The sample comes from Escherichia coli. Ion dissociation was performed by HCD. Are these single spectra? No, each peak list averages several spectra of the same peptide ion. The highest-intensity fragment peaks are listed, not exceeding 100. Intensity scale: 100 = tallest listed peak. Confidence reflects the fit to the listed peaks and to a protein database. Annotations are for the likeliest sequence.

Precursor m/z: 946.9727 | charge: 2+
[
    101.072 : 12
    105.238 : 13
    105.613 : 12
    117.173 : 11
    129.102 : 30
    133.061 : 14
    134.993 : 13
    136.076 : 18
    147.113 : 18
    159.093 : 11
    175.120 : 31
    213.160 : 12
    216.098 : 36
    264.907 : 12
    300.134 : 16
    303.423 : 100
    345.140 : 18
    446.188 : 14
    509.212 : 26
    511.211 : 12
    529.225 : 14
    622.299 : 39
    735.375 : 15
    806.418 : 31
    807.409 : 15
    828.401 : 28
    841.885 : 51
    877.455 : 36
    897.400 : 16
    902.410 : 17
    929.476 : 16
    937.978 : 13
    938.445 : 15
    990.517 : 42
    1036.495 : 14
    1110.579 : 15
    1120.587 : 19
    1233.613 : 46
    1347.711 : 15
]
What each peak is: 175.120: y(1)+, 509.212: y(4)+, 622.299: y(5)+, 735.375: y(6)+, 806.418: y(7)+, 877.455: y(8)+, 1233.613: y(11)+, 216.098: b(2)+, 345.140: b(3)+, 446.188: b(4)+, 529.225: b(5)-H2O+, 101.072: Q immonium, 807.409: y(7)+ M+1
Candidate: SQETTLNELAALLSC[Carbamidomethyl]SR
Match probability: 99%
Modified residues: carbamidomethylation on C15
Formula: C77H133N23O30S
Share of listed intensity explained: 38%
Cleavages seen: 10 of 16
Order not shown by the fragments: S1-Q2, T5-L6, N7-L9, S14-S16